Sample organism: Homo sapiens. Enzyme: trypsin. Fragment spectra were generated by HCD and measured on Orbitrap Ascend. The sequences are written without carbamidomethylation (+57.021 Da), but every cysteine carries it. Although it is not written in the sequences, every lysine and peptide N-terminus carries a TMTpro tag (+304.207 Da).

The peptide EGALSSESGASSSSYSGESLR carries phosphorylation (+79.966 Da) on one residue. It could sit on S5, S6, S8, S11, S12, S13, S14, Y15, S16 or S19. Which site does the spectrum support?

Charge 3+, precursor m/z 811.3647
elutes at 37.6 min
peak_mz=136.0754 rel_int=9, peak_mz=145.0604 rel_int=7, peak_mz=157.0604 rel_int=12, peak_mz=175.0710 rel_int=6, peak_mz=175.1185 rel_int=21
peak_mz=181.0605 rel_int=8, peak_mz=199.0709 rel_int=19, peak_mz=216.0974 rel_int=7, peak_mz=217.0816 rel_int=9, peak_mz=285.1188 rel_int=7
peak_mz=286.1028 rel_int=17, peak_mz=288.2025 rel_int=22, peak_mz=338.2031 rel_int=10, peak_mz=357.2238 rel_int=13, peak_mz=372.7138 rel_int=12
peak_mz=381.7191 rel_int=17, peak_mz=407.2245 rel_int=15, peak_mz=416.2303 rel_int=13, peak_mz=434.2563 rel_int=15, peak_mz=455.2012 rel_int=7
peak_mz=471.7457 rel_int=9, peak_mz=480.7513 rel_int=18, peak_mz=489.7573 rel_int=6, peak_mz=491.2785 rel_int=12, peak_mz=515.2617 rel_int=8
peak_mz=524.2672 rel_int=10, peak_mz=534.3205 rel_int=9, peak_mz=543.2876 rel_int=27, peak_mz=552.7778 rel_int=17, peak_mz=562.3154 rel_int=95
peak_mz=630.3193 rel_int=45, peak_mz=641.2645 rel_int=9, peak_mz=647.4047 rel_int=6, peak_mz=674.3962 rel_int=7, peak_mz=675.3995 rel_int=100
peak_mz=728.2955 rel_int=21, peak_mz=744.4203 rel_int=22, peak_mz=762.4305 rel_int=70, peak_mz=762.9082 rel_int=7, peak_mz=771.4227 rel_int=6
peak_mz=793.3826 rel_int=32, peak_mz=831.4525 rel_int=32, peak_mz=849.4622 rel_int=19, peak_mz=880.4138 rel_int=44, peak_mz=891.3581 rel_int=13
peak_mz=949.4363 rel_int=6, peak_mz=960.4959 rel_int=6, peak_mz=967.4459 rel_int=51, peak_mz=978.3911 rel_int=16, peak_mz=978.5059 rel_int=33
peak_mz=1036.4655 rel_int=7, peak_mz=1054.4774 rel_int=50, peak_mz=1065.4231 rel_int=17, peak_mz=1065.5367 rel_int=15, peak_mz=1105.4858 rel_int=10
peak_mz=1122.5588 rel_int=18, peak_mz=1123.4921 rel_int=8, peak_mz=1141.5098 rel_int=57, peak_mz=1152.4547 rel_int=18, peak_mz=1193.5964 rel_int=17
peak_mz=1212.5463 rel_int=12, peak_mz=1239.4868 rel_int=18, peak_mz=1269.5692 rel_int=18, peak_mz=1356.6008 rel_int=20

The evidence from y3 at 455.2012 and y5 at 641.2645 fits S19 and not S16. Looking at y3 at 455.2012, y5 at 641.2645 and y6 at 728.2955, the match is with S19, not with Y15. ion(s): y5 at 641.2645, y6 at 728.2955 and y7 at 891.3581 | fits: S19 | does not fit: S14. Answer: S19 (EGALSSESGASSSSYSGES[Phospho]LR).

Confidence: near certain
Peak annotations: {"136.0754": "Imm-Y", "145.0604": "internal-SG", "157.0604": "internal-SS-H2O", "175.0710": "internal-SS", "175.1185": "y1", "199.0709": "internal-SE-H2O", "216.0974": "internal-SGA", "217.0816": "internal-SE", "288.2025": "y2", "357.2238": "y3-H3PO4", "434.2563": "b1", "455.2012": "y3", "491.2785": "b2", "534.3205": "a3", "543.2876": "y5-H3PO4", "562.3154": "b3", "630.3193": "y6-H3PO4", "641.2645": "y5", "647.4047": "a4", "675.3995": "b4", "728.2955": "y6", "744.4203": "b5-H2O", "762.4305": "b5", "793.3826": "y7-H3PO4", "831.4525": "b6-H2O", "849.4622": "b6", "880.4138": "y8-H3PO4", "891.3581": "y7", "960.4959": "b7-H2O", "967.4459": "y9-H3PO4", "978.3911": "y8", "978.5059": "b7", "1054.4774": "y10-H3PO4", "1065.4231": "y9", "1065.5367": "b8", "1122.5588": "b9", "1141.5098": "y11-H3PO4", "1152.4547": "y10", "1193.5964": "b10", "1212.5463": "y12-H3PO4", "1239.4868": "y11", "1269.5692": "y13-H3PO4", "1356.6008": "y14-H3PO4"}